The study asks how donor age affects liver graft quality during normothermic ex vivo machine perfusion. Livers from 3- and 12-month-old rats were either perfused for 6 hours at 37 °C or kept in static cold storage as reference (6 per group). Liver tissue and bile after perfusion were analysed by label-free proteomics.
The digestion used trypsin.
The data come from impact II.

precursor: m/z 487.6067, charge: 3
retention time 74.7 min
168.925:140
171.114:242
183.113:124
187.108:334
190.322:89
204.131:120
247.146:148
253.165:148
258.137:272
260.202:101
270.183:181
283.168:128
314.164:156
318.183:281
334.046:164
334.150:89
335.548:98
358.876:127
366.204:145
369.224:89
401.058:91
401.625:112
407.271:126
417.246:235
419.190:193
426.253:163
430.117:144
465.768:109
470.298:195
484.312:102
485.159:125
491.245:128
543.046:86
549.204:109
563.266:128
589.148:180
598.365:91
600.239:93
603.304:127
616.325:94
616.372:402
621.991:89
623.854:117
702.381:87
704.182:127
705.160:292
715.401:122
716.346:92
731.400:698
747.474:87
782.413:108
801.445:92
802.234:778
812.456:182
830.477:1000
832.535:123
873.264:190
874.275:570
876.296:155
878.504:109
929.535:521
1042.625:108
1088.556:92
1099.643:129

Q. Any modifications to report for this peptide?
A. No, none.

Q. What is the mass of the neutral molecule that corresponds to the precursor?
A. 1459.798 Da, obtained as 3 × (m/z − 1.00728).

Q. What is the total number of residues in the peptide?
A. A total of 13 residues.

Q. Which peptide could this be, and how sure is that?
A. {"DVFGIVVDEAIRK": "99%"}

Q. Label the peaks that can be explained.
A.
| m/z | ion |
|---|---|
| 616.372 | y5 |
| 731.400 | y6 |
| 366.204 | y6++ |
| 830.477 | y7 |
| 929.535 | y8 |
| 1042.625 | y9 |
| 1099.643 | y10 |
| 623.854 | y11++ |
| 419.190 | b4 |
| 598.365 | y5-H2O |
| 812.456 | y7-H2O |
| 187.108 | a2 |
| 417.246 | internal-VFGI |